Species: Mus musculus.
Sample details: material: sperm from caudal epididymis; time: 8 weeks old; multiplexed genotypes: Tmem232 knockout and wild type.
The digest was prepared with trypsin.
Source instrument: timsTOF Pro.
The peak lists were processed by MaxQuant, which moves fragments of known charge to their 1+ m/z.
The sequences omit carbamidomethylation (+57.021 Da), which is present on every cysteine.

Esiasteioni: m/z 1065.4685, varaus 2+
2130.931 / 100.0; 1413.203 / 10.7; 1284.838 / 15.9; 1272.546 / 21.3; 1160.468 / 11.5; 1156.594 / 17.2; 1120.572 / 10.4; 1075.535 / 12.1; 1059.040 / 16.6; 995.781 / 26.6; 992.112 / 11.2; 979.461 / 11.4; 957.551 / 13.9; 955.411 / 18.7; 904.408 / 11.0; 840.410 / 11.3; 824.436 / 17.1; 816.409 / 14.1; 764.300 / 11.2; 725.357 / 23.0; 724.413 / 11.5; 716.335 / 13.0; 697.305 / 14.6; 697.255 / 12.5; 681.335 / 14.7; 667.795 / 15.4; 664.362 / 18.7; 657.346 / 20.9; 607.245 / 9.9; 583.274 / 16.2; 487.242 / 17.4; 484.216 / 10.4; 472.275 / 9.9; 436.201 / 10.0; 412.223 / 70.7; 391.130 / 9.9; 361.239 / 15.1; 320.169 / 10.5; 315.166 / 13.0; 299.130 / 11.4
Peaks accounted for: 484.216 (y4+), 583.274 (y5+), 840.410 (y7+), 955.411 (y8+), 1272.546 (y11+), 299.130 (b3+), 412.223 (b4+), 725.357 (b7-H2O+)
Match: SPNIIMSDADMDWAVEQAH
ID confidence: probable
Other contenders: none
Modifications: none
Molecular formula: C90H136N24O32S2
Precursor mass error: +1.4 ppm
Backbone bonds with an ion: 7 of 18
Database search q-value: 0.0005
Protein match: Aldehyde dehydrogenase, mitochondrial (Aldh2, P47738)
Protein positions: 292-310
Neutral mass: 2128.922 Da